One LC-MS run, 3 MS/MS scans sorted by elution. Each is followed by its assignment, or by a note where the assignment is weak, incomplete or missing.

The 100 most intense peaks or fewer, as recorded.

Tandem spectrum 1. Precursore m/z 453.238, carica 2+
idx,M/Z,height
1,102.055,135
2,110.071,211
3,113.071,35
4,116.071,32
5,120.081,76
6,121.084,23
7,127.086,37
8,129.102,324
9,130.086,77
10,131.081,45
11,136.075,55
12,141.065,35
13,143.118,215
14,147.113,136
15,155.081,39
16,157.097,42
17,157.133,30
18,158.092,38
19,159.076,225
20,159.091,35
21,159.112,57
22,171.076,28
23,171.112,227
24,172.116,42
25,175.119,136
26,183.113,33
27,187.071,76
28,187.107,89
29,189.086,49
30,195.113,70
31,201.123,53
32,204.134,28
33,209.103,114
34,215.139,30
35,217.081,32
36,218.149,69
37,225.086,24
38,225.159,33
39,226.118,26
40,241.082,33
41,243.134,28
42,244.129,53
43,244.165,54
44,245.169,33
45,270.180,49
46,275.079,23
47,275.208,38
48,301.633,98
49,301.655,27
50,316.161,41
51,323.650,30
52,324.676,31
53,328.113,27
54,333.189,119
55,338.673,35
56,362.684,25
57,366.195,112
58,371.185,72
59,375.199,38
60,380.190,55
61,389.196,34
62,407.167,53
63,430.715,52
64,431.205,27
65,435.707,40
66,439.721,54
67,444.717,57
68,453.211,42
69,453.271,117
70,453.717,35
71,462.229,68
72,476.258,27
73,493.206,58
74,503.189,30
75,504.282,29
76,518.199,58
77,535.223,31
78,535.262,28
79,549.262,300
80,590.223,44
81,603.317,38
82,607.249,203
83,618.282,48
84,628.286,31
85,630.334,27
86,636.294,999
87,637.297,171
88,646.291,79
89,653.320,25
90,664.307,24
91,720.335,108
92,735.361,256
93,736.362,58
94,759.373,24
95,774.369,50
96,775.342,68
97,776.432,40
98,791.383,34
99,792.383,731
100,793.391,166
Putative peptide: LGVSSEGTR (very strong, 98%)
Calculated mass: 904.4614 Da; Backbone bonds with an ion: 7 of 8
Fragment annotation:
102.055 immonium E
129.102 int. GV-CO
131.081 int. GT-CO
141.065 int. GT-H2O
143.118 a2
157.097 int. GV
158.092 y1-NH3
159.076 int. GT
159.112 int. VS-CO
171.112 b2
172.116 b2+i
175.119 y1
187.071 int. EG
187.107 int. VS
189.086 int. SE-CO
217.081 int. SE
226.118 int. GVS-H2O
244.129 int. GVS
270.180 b3
316.161 y3-NH3
333.189 y3
462.229 y4
549.262 y5
618.282 y6-H2O
636.294 y6
637.297 y6+i
735.361 y7
736.362 y7+i
774.369 y8-H2O
792.383 y8
793.391 y8+i

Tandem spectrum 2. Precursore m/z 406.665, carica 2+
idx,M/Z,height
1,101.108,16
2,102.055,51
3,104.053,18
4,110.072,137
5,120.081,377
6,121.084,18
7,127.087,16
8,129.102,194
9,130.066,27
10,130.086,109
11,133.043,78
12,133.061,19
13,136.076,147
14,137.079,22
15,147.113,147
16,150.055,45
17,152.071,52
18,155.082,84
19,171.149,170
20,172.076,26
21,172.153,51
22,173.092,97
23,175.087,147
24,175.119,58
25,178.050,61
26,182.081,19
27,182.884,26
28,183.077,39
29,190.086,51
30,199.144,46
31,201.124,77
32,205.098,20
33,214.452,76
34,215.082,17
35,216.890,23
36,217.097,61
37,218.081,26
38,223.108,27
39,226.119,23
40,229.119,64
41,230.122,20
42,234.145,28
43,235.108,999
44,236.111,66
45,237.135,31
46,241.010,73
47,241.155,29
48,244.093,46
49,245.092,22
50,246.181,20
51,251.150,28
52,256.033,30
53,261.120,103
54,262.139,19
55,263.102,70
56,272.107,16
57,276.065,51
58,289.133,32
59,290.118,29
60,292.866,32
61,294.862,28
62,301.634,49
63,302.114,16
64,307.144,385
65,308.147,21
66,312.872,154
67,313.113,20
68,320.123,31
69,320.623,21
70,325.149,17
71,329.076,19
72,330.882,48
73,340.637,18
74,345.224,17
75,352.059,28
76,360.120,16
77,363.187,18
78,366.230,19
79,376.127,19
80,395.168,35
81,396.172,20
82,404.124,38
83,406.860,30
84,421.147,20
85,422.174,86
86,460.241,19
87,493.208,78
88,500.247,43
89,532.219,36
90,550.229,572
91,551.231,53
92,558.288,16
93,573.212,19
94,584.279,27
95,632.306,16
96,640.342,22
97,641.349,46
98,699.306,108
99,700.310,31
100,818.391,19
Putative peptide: DFGADC[Carbamidomethyl]K (strong, 85%); or none of these (very weak, 15%)
Calculated mass: 811.3171 Da; Backbone bonds with an ion: 5 of 6
Fragment annotation:
101.108 immonium K
120.081 immonium F
121.084 immonium F+i
129.102 y1-H2O
130.086 y1-NH3
133.043 immonium C(cam)
147.113 y1
205.098 int. FG
235.108 a2
236.111 a2+i
244.093 int. GAD
245.092 b2-H2O
263.102 b2
276.065 int. DC[Carbamidomethyl]
289.133 y2-H2O
290.118 y2-NH3
302.114 b3-H2O
307.144 y2
308.147 y2+i
320.123 b3
340.637 y6-NH3²⁺
404.124 int. GADC[Carbamidomethyl]
422.174 y3
493.208 y4
532.219 y5-H2O
550.229 y5
551.231 y5+i

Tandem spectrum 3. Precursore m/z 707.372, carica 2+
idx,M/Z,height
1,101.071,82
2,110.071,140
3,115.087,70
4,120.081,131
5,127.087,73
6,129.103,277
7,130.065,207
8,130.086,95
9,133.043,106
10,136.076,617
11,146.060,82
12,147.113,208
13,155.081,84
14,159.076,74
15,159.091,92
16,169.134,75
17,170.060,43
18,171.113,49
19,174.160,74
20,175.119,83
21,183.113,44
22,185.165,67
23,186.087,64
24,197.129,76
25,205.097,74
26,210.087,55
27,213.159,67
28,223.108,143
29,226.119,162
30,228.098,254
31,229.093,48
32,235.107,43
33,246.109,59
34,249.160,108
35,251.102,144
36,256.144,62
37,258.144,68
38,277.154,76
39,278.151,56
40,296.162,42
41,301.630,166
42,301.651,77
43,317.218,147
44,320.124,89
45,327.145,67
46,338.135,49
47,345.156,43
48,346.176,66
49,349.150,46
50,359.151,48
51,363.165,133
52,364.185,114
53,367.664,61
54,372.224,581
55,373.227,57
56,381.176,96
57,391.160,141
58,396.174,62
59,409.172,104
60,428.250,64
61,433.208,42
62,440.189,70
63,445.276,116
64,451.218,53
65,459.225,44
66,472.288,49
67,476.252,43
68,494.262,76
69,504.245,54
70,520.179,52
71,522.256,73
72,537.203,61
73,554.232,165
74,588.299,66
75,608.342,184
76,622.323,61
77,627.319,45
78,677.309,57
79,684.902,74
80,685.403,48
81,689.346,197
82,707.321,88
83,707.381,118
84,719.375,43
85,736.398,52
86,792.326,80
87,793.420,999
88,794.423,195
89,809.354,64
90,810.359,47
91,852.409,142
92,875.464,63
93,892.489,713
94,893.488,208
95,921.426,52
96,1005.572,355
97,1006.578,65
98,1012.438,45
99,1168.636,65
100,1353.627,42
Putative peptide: no reliable match

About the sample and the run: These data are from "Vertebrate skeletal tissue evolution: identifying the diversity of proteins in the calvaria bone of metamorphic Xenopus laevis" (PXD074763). Species sampled: Xenopus laevis. Sample conditions: material: calvaria bone (frontoparietal); time: stage NF60 (metamorphic tadpole). Digest: trypsin. MS/MS on Q Exactive HF-X, fragmentation by HCD.